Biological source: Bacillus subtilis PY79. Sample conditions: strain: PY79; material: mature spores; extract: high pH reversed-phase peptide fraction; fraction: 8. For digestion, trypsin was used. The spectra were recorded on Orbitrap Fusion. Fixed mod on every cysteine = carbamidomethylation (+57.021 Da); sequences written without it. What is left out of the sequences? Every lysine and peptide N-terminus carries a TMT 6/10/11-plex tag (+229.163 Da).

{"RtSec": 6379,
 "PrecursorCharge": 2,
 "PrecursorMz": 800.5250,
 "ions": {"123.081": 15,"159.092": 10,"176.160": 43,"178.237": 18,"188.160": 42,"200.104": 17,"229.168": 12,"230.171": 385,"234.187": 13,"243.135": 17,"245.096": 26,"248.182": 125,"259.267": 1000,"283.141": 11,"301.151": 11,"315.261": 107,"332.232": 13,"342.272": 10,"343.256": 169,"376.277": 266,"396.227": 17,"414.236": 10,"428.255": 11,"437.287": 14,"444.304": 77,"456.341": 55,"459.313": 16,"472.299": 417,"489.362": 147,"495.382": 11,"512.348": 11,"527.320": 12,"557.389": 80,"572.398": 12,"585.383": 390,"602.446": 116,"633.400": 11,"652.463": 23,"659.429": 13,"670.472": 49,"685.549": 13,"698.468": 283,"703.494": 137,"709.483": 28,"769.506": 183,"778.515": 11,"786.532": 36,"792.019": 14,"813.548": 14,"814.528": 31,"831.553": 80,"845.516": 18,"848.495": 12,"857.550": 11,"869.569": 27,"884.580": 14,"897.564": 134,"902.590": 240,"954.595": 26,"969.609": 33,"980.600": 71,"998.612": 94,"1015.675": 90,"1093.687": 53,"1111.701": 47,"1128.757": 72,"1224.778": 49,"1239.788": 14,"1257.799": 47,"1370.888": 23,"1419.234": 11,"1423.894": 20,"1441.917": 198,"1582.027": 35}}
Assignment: LELIAQTLLK
Conf.: secure, 99%
Next best: none
PTMs: only the fixed ones
Chemical formula: C69[13C]8H136N14[15N]2O19
Theoretical neutral mass: 1599.0377 Da
Explained intensity: 66%
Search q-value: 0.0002
Protein match: ATP-dependent zinc metalloprotease FtsH (ftsH, P37476)
Location: 579-588
Protein's organism: Bacillus subtilis
Observed mass: 1599.035 Da
Residues the ladder does not order: none
Peak identities:
- 200.104: internal-AQ
- 230.171: intact tag
- 243.135: internal-EL
- 283.141: internal-AQT-18
- 301.151: internal-AQT
- 315.261: a1
- 343.256: b1
- 376.277: y1
- 414.236: internal-IAQT
- 444.304: a2
- 472.299: b2
- 489.362: y2
- 557.389: a3
- 585.383: b3
- 602.446: y3
- 670.472: a4
- 698.468: b4
- 703.494: y4
- 769.506: b5
- 792.019: p-17^2+
- 813.548: y5-18
- 814.528: y5-17
- 831.553: y5
- 869.569: a6
- 884.580: y6-18
- 897.564: b6
- 902.590: y6
- 980.600: b7-18
- 998.612: b7
- 1015.675: y7
- 1093.687: b8-18
- 1111.701: b8
- 1128.757: y8
- 1224.778: b9
- 1239.788: y9-18
- 1257.799: y9